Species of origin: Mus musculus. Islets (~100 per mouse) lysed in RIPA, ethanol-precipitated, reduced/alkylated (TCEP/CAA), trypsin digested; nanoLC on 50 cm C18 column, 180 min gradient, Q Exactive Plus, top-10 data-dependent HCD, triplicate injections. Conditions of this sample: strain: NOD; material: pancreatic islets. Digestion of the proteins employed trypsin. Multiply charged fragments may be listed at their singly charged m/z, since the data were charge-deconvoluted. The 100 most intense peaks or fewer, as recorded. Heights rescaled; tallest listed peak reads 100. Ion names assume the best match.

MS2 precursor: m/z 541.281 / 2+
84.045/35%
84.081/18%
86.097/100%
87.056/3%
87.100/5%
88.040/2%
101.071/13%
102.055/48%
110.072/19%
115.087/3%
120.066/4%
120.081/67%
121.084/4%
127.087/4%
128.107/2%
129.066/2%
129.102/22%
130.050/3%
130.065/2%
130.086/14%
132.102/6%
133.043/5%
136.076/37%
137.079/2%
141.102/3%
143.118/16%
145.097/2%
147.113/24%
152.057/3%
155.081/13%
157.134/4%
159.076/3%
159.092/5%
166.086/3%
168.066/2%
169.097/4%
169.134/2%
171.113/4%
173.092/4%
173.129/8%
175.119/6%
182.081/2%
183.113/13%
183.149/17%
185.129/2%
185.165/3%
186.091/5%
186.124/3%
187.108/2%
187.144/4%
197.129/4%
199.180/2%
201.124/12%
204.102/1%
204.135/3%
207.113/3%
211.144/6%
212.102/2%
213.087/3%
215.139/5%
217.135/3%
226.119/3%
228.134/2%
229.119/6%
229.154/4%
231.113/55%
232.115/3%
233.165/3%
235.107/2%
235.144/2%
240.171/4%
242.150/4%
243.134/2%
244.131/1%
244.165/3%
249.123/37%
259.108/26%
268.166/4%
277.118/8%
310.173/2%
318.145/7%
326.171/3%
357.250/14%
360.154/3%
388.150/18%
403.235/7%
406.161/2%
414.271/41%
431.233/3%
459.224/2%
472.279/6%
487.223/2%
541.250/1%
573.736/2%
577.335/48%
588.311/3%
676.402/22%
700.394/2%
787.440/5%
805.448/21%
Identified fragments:
147.11,y1
357.25,y3
414.27,y4
577.34,y5
676.40,y6
805.45,y7
277.12,b2
406.16,b3
129.10,y1-H2O
130.09,y1-NH3
787.44,y7-H2O
259.11,b2-H2O
388.15,b3-H2O
487.22,b4-H2O
102.06,a1
249.12,a2
127.09,int GP-CO
155.08,int GP
183.15,int PI-CO
201.12,int EV-CO
211.14,int PI
229.12,int EV
268.17,int GPI
318.15,int YGP
431.23,int YGPI
84.05,imm(E-H2O)
84.08,imm(K-NH3)
86.10,imm(L/I)
120.08,imm(F)
136.08,imm(Y)
87.10,imm(L/I) iso1
121.08,imm(F) iso1
137.08,imm(Y) iso1
Candidate: EFEVYGPIK
Probability: 99%
Modifications: none | Share of listed intensity explained: 69% | Cleavages seen: 6 of 8 | Protein match: U1 small nuclear ribonucleoprotein 70 kDa (Snrnp70, Q62376)